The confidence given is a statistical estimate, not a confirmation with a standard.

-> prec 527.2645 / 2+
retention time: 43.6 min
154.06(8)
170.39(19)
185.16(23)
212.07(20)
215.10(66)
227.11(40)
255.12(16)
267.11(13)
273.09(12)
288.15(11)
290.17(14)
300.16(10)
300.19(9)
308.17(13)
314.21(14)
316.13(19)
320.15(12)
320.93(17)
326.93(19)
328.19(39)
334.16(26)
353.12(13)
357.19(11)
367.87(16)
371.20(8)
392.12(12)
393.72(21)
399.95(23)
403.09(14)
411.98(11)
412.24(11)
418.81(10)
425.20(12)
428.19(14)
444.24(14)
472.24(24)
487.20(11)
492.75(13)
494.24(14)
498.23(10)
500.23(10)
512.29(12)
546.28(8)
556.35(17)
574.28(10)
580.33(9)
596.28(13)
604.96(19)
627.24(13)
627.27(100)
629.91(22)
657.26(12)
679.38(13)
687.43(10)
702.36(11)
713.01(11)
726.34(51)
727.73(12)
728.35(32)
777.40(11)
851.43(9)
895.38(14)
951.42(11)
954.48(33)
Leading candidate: VDLVEAAEAH [99%]
PTMs: none; Formula: C45H72N12O17; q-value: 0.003; Observed mass: 1052.514 Da; Peptide ends: one end was not made by the enzyme
Fragment matches:
627.27 → y6+
215.10 → b2+
726.34 → y7+
227.11 → y2+
328.19 → b3+
498.23 → y5+
300.19 → a3+

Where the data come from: The analysed material came from Mus musculus. The study characterizes the extracellular matrix proteome (matrisome) of mouse liver and kidney scaffolds produced by whole-organ perfusion decellularization. Decellularized liver and kidney scaffolds were analyzed by label-free shotgun proteomics to compare tissue-specific matrisome composition. The peptides come from proteins digested with trypsin. Acquired on impact II.